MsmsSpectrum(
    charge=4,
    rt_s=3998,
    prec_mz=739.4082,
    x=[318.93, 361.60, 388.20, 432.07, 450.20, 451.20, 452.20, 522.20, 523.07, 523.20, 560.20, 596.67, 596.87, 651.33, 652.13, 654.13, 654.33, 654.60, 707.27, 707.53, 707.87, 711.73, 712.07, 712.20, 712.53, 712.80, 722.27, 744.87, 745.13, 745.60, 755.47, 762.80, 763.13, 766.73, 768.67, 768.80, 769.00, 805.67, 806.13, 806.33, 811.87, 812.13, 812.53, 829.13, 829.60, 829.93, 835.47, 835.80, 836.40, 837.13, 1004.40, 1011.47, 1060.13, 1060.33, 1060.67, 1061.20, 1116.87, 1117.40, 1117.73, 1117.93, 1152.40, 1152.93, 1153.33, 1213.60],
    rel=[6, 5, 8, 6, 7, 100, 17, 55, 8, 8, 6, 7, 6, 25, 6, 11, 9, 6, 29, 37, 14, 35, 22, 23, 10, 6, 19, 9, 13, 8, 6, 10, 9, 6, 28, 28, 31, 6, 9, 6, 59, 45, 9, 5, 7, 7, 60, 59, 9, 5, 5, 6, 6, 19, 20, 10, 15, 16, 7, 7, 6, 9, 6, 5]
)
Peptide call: NGFIQSLK(tmtpro)DDPSQSANLLAEAK(tmtpro)
How sure: 99%
Mods: a TMTpro tag on K8 and a TMTpro tag on K22
Elemental formula: C117[13C]14H214N30[15N]4O42
Explained intensity: 38%
Bonds covered: 11 of 21
Source protein: Immunoglobulin G-binding protein A (spa, P38507)
Species: Staphylococcus aureus
Measured neutral mass: 2953.604 Da
Residues the ladder does not order: N1-F3, S6-K8, P11-L17
Annotation: 451.20 [y1], 835.47 [y5], 522.20 [y2], 711.73 [b10(2+)], 651.33 [y3], 1060.67 [b17(2+)], 722.27 [y4], 452.20 [y1 13C], 1117.40 [b18(2+)], 654.33 [b9(2+)], 1152.93 [b19(2+)], 523.07 [y2 13C], 766.73 [y12(2+)], 432.07 [b4], 596.87 [b8(2+)], 560.20 [b5], 318.93 [b3], 361.60 [y4(2+)]

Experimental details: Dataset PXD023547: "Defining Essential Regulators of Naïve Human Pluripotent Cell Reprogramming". The material is from Homo sapiens. Sample details: material: pluripotent stem cell chromatin; extract: anti-PCGF3+5 chromatin immunoprecipitation (RIME). Proteolysis was carried out with trypsin. The instrument was Orbitrap Fusion Lumos, and the fragmentation method was CID. Fragment m/z values are accurate only to about 0.5.